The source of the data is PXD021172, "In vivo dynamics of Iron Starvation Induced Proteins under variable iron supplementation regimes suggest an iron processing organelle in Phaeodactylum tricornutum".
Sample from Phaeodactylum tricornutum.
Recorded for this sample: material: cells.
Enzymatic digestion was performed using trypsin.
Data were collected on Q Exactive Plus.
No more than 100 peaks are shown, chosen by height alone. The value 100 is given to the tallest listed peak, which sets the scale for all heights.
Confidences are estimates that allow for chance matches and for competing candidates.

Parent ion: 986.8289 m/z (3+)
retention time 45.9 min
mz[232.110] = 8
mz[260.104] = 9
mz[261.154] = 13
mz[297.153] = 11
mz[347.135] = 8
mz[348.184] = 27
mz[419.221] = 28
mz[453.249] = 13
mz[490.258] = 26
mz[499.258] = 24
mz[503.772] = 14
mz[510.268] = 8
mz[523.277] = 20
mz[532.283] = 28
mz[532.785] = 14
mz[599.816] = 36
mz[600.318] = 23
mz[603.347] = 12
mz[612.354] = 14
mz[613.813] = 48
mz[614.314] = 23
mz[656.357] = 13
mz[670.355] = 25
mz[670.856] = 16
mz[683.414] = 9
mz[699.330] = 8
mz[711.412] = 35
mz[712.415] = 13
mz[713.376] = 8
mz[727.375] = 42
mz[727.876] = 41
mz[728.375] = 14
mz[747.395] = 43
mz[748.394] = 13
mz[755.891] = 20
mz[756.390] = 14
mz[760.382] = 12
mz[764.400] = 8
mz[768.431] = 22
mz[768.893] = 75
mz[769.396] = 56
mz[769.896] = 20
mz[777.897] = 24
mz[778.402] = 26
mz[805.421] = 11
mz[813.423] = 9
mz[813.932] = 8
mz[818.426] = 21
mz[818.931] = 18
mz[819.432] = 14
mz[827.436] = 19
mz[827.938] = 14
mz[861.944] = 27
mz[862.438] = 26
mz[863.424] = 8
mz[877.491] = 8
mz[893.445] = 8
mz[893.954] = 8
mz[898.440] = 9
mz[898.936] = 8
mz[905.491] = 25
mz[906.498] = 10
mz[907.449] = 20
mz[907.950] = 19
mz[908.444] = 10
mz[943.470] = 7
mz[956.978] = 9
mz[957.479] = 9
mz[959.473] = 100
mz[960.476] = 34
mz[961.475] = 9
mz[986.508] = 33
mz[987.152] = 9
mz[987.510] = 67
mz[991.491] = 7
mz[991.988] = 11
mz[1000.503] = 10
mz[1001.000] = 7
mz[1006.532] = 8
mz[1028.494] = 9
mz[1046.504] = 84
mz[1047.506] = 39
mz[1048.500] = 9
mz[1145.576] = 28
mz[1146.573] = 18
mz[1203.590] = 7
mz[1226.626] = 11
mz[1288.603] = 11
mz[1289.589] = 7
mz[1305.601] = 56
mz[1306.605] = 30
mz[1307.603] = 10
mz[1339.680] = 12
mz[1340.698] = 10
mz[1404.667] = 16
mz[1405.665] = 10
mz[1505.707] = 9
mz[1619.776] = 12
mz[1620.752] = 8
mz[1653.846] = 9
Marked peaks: 261.154 = y3 +GGK, 348.184 = y4 +S, 419.221 = y5 +A, 490.258 = y6 +A, 603.347 = y7 +L, 747.395 = y9 +GS, 959.473 = y11 +PD, 1046.504 = y12 +S, 1145.576 = y13 +V, 1305.601 = y14 +C(cam), 1404.667 = y15 +V, 1505.707 = y16 +T, 1619.776 = y17 +N, 499.258 = b4, 711.412 = b6 +LV, 768.431 = b7 +G, 905.491 = b8 +H, 453.249 = b8^2+, 1006.532 = b9 +T, 503.772 = b9^2+, 532.283 = b10^2+ +G, 1226.626 = b11 +Y, 613.813 = b11^2+, 670.355 = b12^2+ +L, 727.375 = b13^2+ +N, 777.897 = b14^2+ +T, 1653.846 = b15 +V, 827.436 = b15^2+, 907.449 = b16^2+ +C(cam), 956.978 = b17^2+ +V, 1000.503 = b18^2+ +S, 1028.494 = y12-H2O, 523.277 = b10-H2O^2+, 768.893 = b14-H2O^2+, 818.426 = b15-H2O^2+, 898.440 = b16-H2O^2+, 991.491 = b18-H2O^2+, 991.988 = b18-NH3^2+, 683.414 = a6, 877.491 = a8, 232.110 = internal VC(cam)-CO, 260.104 = internal VC(cam), 347.135 = internal C(cam)VS, 532.785 = b10^2+ 13C, 614.314 = b11^2+ 13C, 670.856 = b12^2+ 13C, 712.415 = b6 13C, 727.876 = b13^2+ 13C, 728.375 = b13^2+ 13C2, 748.394 = y9 13C, 769.396 = b14-H2O^2+ 13C, 769.896 = b14-H2O^2+ 13C2, 778.402 = b14^2+ 13C, 818.931 = b15-H2O^2+ 13C, 819.432 = b15-H2O^2+ 13C2, 827.938 = b15^2+ 13C, 898.936 = b16-H2O^2+ 13C, 906.498 = b8 13C, 907.950 = b16^2+ 13C, 908.444 = b16^2+ 13C2, 957.479 = b17^2+ 13C, 960.476 = y11 13C, 961.475 = y11 13C2, 1001.000 = b18^2+ 13C, 1047.506 = y12 13C, 1048.500 = y12 13C2, 1146.573 = y13 13C, 1306.605 = y14 13C, 1307.603 = y14 13C2, 1405.665 = y15 13C
ID: LRNDLVGHTGYLNTVC(cam)VSPDGSLAASGGK [0.99]
Modified residues: carbamidomethylation on C16 | Calculated mass: 2957.4665 Da | Mass error: -0.6 ppm | Taxon: Phaeodactylum tricornutum | Order not shown by the fragments: L1-D4, L5-V6, P19-D20, G21-S22, G27-K29